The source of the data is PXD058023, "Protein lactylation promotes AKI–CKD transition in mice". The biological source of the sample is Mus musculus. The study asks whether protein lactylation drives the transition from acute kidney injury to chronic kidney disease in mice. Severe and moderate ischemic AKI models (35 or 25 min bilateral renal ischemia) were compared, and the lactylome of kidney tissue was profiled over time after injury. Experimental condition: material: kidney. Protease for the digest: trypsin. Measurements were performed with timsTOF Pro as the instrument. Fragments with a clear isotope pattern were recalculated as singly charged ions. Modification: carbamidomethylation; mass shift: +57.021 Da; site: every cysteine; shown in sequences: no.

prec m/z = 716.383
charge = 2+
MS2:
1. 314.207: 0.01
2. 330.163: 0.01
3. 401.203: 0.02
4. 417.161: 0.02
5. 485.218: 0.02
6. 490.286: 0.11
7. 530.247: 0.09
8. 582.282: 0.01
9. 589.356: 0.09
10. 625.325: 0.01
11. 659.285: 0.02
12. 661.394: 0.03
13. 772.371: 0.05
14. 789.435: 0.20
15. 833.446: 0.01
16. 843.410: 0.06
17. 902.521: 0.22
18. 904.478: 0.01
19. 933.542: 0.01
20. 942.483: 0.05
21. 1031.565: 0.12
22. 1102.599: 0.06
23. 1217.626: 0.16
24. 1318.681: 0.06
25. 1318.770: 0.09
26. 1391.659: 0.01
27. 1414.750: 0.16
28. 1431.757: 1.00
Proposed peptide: ITDAELEAVK(hib)EK [90%]
PTMs: hydroxyisobutyrylation on K10 | Formula: C62H106N14O24 | Calculated monoisotopic mass: 1430.7504 Da | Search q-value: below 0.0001 | From protein: Solute carrier family 12 member 1 (Slc12a1, P55014) | Organism: Mus musculus | Measured neutral mass: 1430.751 Da | Stretches of unproven order: K10-K12
Ions assigned:
314.207  VK(hib) internal
330.163  b3
401.203  b4
417.161  TDAE internal
490.286  y3
530.247  b5
589.356  y4
625.325  b6-H2O
772.371  b7
789.435  y6
843.410  b8
902.521  y7
942.483  b9
1031.565  y8
1102.599  y9
1217.626  y10
1318.681  y11
1431.757  p